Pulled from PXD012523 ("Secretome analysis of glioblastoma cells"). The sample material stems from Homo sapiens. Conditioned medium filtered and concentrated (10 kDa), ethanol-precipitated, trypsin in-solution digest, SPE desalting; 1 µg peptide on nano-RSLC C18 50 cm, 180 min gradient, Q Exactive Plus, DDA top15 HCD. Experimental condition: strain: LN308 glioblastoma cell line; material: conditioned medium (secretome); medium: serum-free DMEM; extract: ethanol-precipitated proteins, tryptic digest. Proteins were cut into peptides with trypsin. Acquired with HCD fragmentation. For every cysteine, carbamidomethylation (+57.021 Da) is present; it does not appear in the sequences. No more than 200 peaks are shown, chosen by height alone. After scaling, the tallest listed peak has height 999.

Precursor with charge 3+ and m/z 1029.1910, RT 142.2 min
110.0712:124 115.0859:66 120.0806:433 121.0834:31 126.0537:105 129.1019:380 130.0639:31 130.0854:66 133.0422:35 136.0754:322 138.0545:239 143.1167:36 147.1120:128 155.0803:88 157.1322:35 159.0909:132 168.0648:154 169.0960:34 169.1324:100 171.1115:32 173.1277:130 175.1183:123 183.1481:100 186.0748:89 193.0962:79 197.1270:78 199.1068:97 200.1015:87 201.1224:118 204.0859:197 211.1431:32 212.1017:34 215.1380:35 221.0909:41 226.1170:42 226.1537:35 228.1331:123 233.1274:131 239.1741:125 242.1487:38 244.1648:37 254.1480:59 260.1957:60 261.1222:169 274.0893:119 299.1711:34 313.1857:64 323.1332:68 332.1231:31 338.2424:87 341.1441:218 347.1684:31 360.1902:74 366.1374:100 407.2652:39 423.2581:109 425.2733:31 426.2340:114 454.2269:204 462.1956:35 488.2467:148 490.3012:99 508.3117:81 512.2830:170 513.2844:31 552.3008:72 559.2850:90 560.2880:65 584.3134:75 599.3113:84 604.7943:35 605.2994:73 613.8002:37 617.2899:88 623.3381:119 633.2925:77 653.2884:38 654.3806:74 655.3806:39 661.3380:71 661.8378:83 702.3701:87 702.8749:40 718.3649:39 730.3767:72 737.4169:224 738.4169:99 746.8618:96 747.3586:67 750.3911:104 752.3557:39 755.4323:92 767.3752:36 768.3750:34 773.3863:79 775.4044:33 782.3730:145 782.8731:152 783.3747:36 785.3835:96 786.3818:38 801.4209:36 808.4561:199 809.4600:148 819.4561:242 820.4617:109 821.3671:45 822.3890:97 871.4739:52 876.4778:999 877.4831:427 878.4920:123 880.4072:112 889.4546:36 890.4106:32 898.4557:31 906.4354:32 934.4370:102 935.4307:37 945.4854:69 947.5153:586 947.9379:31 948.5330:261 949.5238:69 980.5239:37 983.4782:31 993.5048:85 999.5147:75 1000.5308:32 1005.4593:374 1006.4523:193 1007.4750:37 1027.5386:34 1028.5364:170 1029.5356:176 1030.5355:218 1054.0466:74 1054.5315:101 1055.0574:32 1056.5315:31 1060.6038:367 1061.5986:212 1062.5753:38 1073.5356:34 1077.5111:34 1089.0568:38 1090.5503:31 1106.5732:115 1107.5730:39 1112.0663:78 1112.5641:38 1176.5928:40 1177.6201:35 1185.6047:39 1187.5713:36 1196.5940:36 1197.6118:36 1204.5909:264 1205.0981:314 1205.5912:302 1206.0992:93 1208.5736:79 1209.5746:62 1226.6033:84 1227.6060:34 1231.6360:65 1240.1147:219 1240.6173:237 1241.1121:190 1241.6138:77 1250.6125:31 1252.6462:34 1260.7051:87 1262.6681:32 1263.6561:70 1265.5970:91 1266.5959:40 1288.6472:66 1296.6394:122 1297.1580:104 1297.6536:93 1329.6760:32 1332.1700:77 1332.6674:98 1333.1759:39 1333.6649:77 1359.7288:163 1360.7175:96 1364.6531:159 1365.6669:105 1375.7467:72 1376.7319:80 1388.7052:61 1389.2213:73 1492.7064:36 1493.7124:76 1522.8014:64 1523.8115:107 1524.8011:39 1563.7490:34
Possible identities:
1. GYADSPSKGAAPYVQAFDSLLAGPVAEYLK (firm)
Theoretical neutral mass: 3084.5444 Da; Precursor mass error: +2.2 ppm; Protein's organism: Homo sapiens; Neutral mass: 3084.551 Da; Stretches of unproven order: G1-Y2, A3-G9, P12-Y13, S19-L20, P24-V25
Peaks accounted for:
876.4778: y8
947.5153: y9
120.0806: Imm-F
877.4831: y8 iso1
129.1019: y1-18
1005.4593: b11
1060.6038: y10
136.0754: Imm-Y
819.4561: y7
1061.5986: y10 iso1
512.2830: PSKGAA internal
1364.6531: b14
782.8731: b16^2 iso1
488.2467: PYVQ internal
782.3730: b16^2
147.1120: y1
878.4920: y8 iso2
623.3381: y5
423.2581: y3
820.4617: y7 iso1
1523.8115: y14 iso1
1365.6669: b14 iso1
934.4370: b10
1332.6674: b27^2 iso1
746.8618: b15^2
1265.5970: b13
559.2850: PYVQA internal
200.1015: GAA internal
1260.7051: y12
193.0962: a2
1112.0663: y21^2
1332.1700: b27^2
633.2925: b13^2
360.1902: PYV internal
552.3008: y4
1375.7467: y13
747.3586: b15^2 iso1
130.0854: y1-17
560.2880: PYVQA internal iso1
1522.8014: y14
313.1857: PSK internal
1388.7052: y27-18^2
260.1957: y2
254.1480: GPV internal
226.1170: AGP internal
221.0909: b2
1266.5959: b13 iso1
1333.1759: b27^2 iso2
1112.5641: y21^2 iso1
242.1487: LAG internal
783.3747: b16^2 iso2
1492.7064: b15
462.1956: QAFD internal
1563.7490: b16
299.1711: VQA internal
121.0834: Imm-F iso1
947.9379: b19-18^2
347.1684: QAF internal
513.2844: PSKGAA internal iso1